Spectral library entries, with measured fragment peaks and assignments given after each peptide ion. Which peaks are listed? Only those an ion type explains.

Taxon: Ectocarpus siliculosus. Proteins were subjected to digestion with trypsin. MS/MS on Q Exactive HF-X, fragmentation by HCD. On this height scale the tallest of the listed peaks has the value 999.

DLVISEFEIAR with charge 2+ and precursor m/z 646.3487
102.055 | 45 imm(E) / 120.081 | 180 imm(F) / 175.119 | 155 y1 / 185.165 | 286 LV-CO internal / 201.123 | 685 a2
213.160 | 115 LV internal / 217.082 | 25 SE internal / 229.118 | 999 b2 / 246.156 | 57 y2 / 300.191 | 29 a3
328.186 | 416 b3 / 359.239 | 76 y3 / 441.270 | 24 b4 / 488.282 | 51 y4 / 493.190 | 20 SEFE internal
635.350 | 159 y5 / 764.394 | 121 y6 / 833.413 | 24 y7-H2O / 851.424 | 743 y7 / 964.509 | 582 y8
1063.575 | 144 y9
Probability: 99%

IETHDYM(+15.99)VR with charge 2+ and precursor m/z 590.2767
86.097 | 878 imm(L/I) / 110.072 | 575 imm(H) / 175.119 | 437 y1 / 215.139 | 768 a2 / 243.134 | 635 b2
386.690 | 318 y6-CH4SO++ / 418.690 | 993 y6++ / 437.214 | 436 y7-CH4SO++ / 460.209 | 146 y7-H2O++ / 469.214 | 999 y7++
501.736 | 191 y8-CH4SO++ / 520.290 | 271 y4-CH4SO / 524.729 | 404 y8-H2O++ / 525.224 | 170 y8-NH3++ / 533.735 | 289 y8++
558.279 | 626 precursor-CH4SO++ / 584.287 | 267 y4 / 635.317 | 352 y5-CH4SO / 699.313 | 621 y5 / 772.374 | 257 y6-CH4SO
836.365 | 219 y6 / 873.421 | 399 y7-CH4SO / 937.417 | 330 y7
Probability: 99%

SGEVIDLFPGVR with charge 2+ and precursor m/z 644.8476
102.056 | 317 imm(E) / 120.081 | 661 imm(F) / 145.061 | 307 b2 / 175.120 | 326 y1 / 185.165 | 219 VI-CO internal
187.072 | 140 GE internal / 201.124 | 165 EV-CO internal / 213.160 | 104 VI internal / 229.119 | 229 EV internal / 274.104 | 999 b3
286.141 | 117 GEV internal / 345.177 | 149 a4 / 373.172 | 413 b4 / 411.237 | 132 y4-NH3 / 428.262 | 411 y4
575.334 | 299 y5 / 688.416 | 347 y6 / 803.441 | 727 y7 / 916.528 | 649 y8 / 1015.599 | 140 y9
Probability: 99%